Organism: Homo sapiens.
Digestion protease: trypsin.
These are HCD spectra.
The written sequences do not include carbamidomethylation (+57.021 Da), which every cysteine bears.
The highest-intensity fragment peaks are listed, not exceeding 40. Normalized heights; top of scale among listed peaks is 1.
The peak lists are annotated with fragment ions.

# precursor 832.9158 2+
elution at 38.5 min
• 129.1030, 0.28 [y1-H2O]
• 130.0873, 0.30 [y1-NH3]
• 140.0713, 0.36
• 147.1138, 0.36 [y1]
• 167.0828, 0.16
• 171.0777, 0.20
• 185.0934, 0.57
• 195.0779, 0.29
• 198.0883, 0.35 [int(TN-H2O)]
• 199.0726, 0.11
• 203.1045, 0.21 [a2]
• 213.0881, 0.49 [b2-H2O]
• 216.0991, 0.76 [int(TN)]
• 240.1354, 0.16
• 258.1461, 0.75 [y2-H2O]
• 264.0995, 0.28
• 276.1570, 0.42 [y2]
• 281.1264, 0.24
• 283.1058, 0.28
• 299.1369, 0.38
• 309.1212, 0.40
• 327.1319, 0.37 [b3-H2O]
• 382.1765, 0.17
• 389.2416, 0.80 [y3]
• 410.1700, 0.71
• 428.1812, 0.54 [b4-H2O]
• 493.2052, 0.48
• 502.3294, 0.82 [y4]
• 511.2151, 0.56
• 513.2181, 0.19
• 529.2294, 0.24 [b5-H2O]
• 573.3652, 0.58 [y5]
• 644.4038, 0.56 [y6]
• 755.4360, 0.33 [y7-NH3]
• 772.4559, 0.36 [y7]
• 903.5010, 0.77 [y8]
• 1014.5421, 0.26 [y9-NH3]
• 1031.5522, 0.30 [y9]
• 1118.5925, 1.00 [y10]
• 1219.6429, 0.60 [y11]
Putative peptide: ETNTTSQMQAALLEK (99%)
Explained intensity: 67%
Protein: EMILIN-1 (EMILIN1, Q9Y6C2)
Protein positions: 764-778
Organism: Homo sapiens
Observed mass: 1663.817 Da